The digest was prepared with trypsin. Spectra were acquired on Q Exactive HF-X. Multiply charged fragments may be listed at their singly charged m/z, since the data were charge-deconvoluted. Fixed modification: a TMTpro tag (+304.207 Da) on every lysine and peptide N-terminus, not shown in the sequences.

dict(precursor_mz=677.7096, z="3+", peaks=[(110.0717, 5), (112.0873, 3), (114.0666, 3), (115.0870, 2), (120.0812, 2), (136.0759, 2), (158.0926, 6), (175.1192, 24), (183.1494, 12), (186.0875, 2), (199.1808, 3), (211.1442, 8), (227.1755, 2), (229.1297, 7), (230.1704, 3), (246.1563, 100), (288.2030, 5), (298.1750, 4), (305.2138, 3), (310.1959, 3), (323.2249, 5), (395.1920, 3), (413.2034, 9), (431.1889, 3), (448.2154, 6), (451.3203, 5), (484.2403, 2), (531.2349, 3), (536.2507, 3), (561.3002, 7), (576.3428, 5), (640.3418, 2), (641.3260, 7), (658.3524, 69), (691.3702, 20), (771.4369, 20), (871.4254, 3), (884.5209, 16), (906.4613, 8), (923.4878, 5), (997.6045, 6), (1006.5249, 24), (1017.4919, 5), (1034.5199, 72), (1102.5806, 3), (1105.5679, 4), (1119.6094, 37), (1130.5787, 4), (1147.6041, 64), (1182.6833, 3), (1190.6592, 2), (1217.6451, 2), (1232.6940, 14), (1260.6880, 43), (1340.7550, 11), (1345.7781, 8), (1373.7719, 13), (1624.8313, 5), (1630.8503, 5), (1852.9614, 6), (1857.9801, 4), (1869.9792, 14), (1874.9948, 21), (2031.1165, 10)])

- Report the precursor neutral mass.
  2030.107 Da; that is (m/z − 1.00728) times 3.

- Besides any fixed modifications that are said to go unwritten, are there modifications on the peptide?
  Negative.

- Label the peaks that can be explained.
  y1 +R = 175.12, y2 +A = 246.16, y4 +SD = 448.22, y5 +L = 561.30, y6 +P = 658.35, y7 +L = 771.44, y8 +L = 884.52, y9 +L = 997.60, y11 +GQ = 1182.68, y13 +GT = 1340.76, b2 +RD = 576.34, b3 +D = 691.37, b6 +GTG = 906.46, b7 +Q = 1034.52, b8 +L = 1147.60, b9 +L = 1260.69, b10 +L = 1373.77, y1-17 = 158.09, y2-17 = 229.13, y4-17 = 431.19, y6-18 = 640.34, y6-17 = 641.33, b7-17 = 1017.49, b8-17 = 1130.58, a7 = 1006.52, a8 = 1119.61, a9 = 1232.69, a10 = 1345.78, precursor = 2031.12, internal-LP-28 = 183.15, internal-GQ = 186.09, internal-LL-28 = 199.18, internal-LP = 211.14, internal-LL = 227.18, internal-PLS = 298.18, internal-PLSD = 413.20, internal-PLSDA = 484.24, R-17 immonium = 112.09, tag ion = 305.21

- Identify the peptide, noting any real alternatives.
  RDDGTGQLLLPLSDAR (99%)

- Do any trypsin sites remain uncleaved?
  1 in total, after R1.